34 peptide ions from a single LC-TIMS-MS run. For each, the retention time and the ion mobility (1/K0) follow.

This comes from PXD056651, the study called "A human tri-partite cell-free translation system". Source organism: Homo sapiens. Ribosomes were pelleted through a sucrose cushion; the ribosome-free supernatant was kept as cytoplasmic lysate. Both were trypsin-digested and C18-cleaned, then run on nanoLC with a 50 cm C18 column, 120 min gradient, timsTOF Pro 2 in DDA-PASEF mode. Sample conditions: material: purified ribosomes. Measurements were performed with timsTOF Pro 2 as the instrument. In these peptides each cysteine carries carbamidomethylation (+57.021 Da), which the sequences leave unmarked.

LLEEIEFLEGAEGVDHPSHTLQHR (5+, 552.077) RT 77.3 min; 1/K0 = 0.806
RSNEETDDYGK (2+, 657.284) RT 9.0 min; 1/K0 = 0.933
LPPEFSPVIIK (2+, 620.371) RT 82.8 min; 1/K0 = 0.920
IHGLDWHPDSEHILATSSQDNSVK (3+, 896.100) RT 59.7 min; 1/K0 = 0.980
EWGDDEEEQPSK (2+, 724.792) RT 23.7 min; 1/K0 = 0.952
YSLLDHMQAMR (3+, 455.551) RT 61.4 min; 1/K0 = 0.798
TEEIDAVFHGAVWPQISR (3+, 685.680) RT 88.9 min; 1/K0 = 0.862
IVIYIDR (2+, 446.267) RT 57.6 min; 1/K0 = 0.793
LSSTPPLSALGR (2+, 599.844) RT 61.0 min; 1/K0 = 0.919
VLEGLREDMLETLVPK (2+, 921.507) RT 93.8 min; 1/K0 = 1.144
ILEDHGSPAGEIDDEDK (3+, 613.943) RT 37.0 min; 1/K0 = 0.795
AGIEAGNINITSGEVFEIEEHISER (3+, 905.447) RT 95.8 min; 1/K0 = 0.991
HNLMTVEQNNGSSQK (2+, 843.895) RT 20.5 min; 1/K0 = 1.039
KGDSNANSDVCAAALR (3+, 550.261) RT 24.8 min; 1/K0 = 0.828
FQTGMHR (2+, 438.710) RT 12.6 min; 1/K0 = 0.768
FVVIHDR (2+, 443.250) RT 27.1 min; 1/K0 = 0.803
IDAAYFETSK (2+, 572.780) RT 49.1 min; 1/K0 = 0.874
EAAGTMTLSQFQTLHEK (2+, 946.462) RT 60.4 min; 1/K0 = 1.213
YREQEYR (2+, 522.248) RT 9.5 min; 1/K0 = 0.845
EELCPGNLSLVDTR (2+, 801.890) RT 70.9 min; 1/K0 = 1.040
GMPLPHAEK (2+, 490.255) RT 25.1 min; 1/K0 = 0.843
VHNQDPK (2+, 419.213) RT 0.4 min; 1/K0 = 0.757
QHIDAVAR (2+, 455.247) RT 11.8 min; 1/K0 = 0.793
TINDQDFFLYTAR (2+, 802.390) RT 81.8 min; 1/K0 = 1.033
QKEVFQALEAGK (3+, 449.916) RT 27.4 min; 1/K0 = 0.746
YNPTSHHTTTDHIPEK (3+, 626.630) RT 14.1 min; 1/K0 = 0.841
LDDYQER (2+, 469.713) RT 14.4 min; 1/K0 = 0.802
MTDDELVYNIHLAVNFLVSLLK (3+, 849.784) RT 107.1 min; 1/K0 = 0.960
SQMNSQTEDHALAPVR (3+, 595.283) RT 30.3 min; 1/K0 = 0.864
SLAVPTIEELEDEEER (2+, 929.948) RT 86.6 min; 1/K0 = 1.101
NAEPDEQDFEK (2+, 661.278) RT 26.5 min; 1/K0 = 0.918
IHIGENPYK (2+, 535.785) RT 29.0 min; 1/K0 = 0.845
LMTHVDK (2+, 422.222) RT 12.1 min; 1/K0 = 0.778
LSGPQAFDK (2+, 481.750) RT 33.1 min; 1/K0 = 0.791